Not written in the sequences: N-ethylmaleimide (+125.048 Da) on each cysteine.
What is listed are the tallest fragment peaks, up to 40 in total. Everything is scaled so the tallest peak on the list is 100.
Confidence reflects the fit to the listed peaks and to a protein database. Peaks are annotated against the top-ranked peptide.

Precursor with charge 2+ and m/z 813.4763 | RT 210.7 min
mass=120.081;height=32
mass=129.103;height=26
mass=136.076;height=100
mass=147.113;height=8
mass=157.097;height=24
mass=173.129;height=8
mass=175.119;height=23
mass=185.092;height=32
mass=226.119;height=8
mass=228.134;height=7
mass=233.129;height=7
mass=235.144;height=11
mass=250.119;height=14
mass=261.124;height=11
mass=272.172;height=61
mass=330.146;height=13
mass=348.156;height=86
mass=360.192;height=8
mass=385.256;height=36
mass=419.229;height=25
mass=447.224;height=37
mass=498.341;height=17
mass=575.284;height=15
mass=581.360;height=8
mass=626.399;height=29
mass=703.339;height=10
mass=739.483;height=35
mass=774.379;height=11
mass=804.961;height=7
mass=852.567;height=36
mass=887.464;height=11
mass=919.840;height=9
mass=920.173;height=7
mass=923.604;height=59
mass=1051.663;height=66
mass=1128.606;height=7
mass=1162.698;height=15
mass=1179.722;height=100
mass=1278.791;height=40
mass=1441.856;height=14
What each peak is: y(1) +R 175.119, y(2) +P 272.172, y(3) +L 385.256, y(4) +I 498.341, y(5) +Q 626.399, y(6) +L 739.483, y(7) +L 852.567, y(8) +A 923.604, y(9) +Q 1051.663, y(10) +Q 1179.722, y(11) +V 1278.791, y(12) +Y 1441.856, b(2) +SP 185.092, b(3) +Y 348.156, b(4) +V 447.224, b(5) +Q 575.284, b(6) +Q 703.339, b(7) +A 774.379, b(8) +L 887.464, b(10) +LQ 1128.606, y(10)-17 1162.698, b(3)-18 330.146, a(2) 157.097, a(4) 419.229, precursor-17(2+) 804.961, int. VQ 228.134, int. PY-28 233.129, int. PY 261.124, int. PYV 360.192, Y immonium 136.076
Best match: SPYVQQALLQILPR, probability 99%
PTMs: none
Precursor mass error: +4.9 ppm
Measured neutral mass: 1624.938 Da
Residues the ladder does not order: S1-P2

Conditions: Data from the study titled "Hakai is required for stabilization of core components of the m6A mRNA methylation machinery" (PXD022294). The sample analysed here came from Drosophila melanogaster. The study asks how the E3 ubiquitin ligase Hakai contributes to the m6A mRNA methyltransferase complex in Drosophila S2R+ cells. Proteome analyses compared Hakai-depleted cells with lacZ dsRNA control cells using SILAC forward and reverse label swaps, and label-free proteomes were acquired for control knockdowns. Recorded for this sample: strain: S2R+; material: cells; genotype: control knockdown (lacZ dsRNA). Digested with trypsin. For these measurements the instrument was Q Exactive Plus and fragmentation was done by HCD.